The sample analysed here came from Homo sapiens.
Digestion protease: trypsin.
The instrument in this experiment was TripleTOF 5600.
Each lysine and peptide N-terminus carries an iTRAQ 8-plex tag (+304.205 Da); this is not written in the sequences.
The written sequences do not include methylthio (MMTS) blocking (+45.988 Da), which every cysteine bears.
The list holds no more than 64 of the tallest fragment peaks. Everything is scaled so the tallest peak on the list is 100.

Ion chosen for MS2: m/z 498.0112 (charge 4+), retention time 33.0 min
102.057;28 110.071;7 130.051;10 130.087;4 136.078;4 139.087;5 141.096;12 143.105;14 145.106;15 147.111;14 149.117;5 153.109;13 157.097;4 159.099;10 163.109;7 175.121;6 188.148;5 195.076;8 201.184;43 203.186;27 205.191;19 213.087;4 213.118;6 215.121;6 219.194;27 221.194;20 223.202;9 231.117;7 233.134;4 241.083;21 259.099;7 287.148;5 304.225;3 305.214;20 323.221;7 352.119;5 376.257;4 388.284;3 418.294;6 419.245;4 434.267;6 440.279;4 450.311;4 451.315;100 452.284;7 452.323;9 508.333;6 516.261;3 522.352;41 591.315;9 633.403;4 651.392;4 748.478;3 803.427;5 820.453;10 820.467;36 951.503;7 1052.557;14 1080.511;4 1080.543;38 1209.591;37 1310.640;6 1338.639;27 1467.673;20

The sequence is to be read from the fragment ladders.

Converting the precursor at m/z 498.0112 (4+) to neutral mass gives 1988.016 Da.

y ions, from the C-terminus, starting at water plus a proton (19.018):
y1 451.315: +432.297 = K(+304.21)
y2 522.352: +71.037 = A
y3 651.392: +129.040 = E
Last y ion to MH+: 1337.63 = an unassigned stretch

b ladder, starting at 1.007 for a proton, read from the N-terminus:
b1 452.284: +451.277 = F with the terminal +304.21
b ion 820.467: +368.183 = an unassigned stretch
b ion 951.503: +131.036 = M
b ion 1080.543: +129.040 = E
b ion 1209.591: +129.048 = E
b ion 1338.639: +129.048 = E
b ion 1467.673: +129.034 = E
Spacing between the final b ion and MH+ minus water: 503.34 = perhaps A + K(+304.21) (order unknown)

That gives F<368.183>MEEEEAK; these steps do not settle the rest.

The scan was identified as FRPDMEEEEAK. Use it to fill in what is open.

The gap of 368.183 is RPD, calculated 368.181.
Peptide mass: 1988.013 Da (calculated).

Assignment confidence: firm, 99%
Peak assignments: 451.315 -> y1+; 522.352 -> y2+; 1080.543 -> b6+; 1209.591 -> b7+; 820.467 -> b4+; 102.057 -> immonium E; 1338.639 -> b8+; 1467.673 -> b9+; 305.214 -> intact tag; 1052.557 -> a6+; 951.503 -> b5+; 452.284 -> b1+; 1310.640 -> a8+; 803.427 -> b4-NH3+; 651.392 -> y3+